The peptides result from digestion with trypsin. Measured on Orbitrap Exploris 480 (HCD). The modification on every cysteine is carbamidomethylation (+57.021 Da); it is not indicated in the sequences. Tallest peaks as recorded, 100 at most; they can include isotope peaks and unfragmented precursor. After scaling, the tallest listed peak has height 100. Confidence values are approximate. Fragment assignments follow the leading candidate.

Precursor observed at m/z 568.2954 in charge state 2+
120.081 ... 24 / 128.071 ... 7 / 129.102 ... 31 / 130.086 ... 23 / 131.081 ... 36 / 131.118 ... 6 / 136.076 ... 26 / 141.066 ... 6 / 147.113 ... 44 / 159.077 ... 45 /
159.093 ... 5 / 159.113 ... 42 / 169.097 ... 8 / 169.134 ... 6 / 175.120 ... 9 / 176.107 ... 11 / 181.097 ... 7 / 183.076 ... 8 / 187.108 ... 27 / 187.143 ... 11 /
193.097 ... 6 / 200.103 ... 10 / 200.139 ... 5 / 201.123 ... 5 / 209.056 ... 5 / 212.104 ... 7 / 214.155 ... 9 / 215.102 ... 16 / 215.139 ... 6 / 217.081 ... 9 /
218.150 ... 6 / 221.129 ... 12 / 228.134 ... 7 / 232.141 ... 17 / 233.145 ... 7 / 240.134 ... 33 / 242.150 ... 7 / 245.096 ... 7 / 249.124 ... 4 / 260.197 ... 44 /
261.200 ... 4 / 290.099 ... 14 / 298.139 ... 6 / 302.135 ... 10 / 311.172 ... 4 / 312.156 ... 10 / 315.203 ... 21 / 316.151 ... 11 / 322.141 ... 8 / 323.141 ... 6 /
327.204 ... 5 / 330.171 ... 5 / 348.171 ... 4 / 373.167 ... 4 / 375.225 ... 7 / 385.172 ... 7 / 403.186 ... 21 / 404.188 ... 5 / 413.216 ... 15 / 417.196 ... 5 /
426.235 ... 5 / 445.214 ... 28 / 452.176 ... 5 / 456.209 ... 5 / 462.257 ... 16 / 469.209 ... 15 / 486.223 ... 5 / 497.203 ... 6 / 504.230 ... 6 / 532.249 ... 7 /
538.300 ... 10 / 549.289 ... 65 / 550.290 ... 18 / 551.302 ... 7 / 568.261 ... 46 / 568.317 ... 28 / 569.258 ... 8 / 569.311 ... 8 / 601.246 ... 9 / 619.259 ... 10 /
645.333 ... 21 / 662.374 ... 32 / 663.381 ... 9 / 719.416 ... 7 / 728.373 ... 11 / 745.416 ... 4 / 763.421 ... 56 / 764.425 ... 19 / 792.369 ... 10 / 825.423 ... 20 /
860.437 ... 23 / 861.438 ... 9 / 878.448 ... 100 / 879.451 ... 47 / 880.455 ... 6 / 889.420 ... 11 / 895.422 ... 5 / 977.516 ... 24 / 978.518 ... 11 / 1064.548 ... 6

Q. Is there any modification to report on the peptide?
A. None to report.

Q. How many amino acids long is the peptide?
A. Residue count: 11.

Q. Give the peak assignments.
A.
147.11,y1 +K
260.20,y2 +I
375.23,y3 +D
462.26,y4 +S
549.29,y5 +S
662.37,y6 +I
763.42,y7 +T
878.45,y8 +D
977.52,y9 +V
1064.55,y10 +S
159.08,b2 +AS
129.10,y1-18
130.09,y1-17
745.42,y7-18
860.44,y8-18
141.07,b2-18
240.13,b3-18
456.21,b5-18
131.08,a2
159.11,int(SV-28)
169.10,int(SV-18)
187.11,int(SV)
187.14,int(TI-28)
201.12,int(IS)
215.10,int(VD)
215.14,int(TI)
217.08,int(DT)
290.10,int(SSD)
298.14,int(VDT-18)
302.14,int(SVD)
316.15,int(VDT)
403.19,int(SVDT)
417.20,int(DTIS)
261.20,y2 M+1
404.19,int(SVDT) M+1
550.29,y5 M+1
663.38,y6 M+1
764.43,y7 M+1
861.44,y8-18 M+1
879.45,y8 M+1
880.46,y8 M+2
978.52,y9 M+1

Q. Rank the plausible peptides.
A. ASVDTISSDIK (confidence 0.99)

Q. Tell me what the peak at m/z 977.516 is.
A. Peak at m/z 977.516, assigned y9: the last 9 residues (VDTISSDIK), charge 1+.

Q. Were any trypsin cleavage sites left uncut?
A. No site was missed.